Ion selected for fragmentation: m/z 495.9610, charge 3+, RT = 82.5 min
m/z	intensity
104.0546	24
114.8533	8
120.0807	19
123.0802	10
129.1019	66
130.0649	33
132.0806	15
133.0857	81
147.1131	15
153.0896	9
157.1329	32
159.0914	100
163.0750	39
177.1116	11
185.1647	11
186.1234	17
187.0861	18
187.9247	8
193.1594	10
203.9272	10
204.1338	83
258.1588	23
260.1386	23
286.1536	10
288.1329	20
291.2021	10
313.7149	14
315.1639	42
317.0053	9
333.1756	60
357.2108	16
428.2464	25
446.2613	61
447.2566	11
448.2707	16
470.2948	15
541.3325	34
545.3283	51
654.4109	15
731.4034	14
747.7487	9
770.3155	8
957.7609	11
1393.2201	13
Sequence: ALKDLLTWVIEGK [secure, 99%]
Chemical formula: C70H116N16O19
Precursor mass error: +0.6 ppm
What each peak is: y1 147.1131, y2 204.1338, y3 333.1756, y4 446.2613, y5 545.3283, y6 731.4034, b4 428.2464, b5 541.3325, b6 654.4109, y1-H2O 129.1019, y2-H2O 186.1234, y3-H2O 315.1639, a2 157.1329, internal WV-CO 258.1588, internal TW-CO 260.1386, internal WV 286.1536, internal TW 288.1329, internal LKD 357.2108, internal LKDL 470.2948, imm. W 159.0914

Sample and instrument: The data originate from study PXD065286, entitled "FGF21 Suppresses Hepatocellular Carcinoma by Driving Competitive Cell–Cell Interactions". The sample was prepared from Canis lupus familiaris. Sample details: strain: MDCK; material: cells; genotype: FLAG-tagged ASK1 stable expression with tetracycline-inducible Scrib shRNA; extract: biotin switch, anti-FLAG immunoprecipitation of ASK1, trypsin digest. Digest: trypsin. MS/MS acquired on Q Exactive.